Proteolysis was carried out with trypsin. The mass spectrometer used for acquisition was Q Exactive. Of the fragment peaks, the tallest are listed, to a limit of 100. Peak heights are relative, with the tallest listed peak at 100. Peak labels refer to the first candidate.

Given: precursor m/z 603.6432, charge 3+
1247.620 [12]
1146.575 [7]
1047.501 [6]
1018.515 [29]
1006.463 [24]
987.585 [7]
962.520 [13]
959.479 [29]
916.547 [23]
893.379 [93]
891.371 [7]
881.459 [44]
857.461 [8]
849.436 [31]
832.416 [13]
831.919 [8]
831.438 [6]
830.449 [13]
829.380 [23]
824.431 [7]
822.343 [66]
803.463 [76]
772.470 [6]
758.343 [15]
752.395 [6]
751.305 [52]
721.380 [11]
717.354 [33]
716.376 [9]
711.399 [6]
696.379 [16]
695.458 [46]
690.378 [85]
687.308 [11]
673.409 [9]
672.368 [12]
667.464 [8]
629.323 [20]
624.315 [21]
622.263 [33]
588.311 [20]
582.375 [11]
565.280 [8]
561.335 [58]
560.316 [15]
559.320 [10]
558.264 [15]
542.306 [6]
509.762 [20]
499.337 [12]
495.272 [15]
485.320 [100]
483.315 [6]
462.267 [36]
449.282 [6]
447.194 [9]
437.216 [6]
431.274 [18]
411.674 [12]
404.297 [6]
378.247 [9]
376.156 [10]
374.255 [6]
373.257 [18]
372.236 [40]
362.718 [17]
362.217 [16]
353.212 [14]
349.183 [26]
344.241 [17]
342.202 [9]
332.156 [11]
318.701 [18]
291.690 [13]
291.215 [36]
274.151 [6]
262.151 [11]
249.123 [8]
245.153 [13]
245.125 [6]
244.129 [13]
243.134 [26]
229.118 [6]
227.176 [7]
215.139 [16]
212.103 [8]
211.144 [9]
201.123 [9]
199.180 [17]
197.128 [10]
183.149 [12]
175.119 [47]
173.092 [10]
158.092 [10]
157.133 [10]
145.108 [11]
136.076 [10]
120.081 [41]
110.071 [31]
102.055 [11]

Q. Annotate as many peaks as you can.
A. y1 175.119, y2 262.151, y3 349.183, y4 462.267, y5 561.335, y6 690.378, y7 803.463, y8 916.547, y9 987.585, b5 622.263, b6 751.305, b7 822.343, b8 893.379, b9 1006.463, y1-NH3 158.092, y2-NH3 245.125, y3-NH3 332.156, y6-H2O 672.368, b5-CH4SO 558.264, b6-CH4SO 687.308, b7-CH4SO 758.343, b8-CH4SO 829.380, int. IEV 342.202, imm E 102.055, whole tag 145.108

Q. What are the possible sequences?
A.
1. (itraq4)-GM(ox)GTDEAAIIEVLSSR 0.99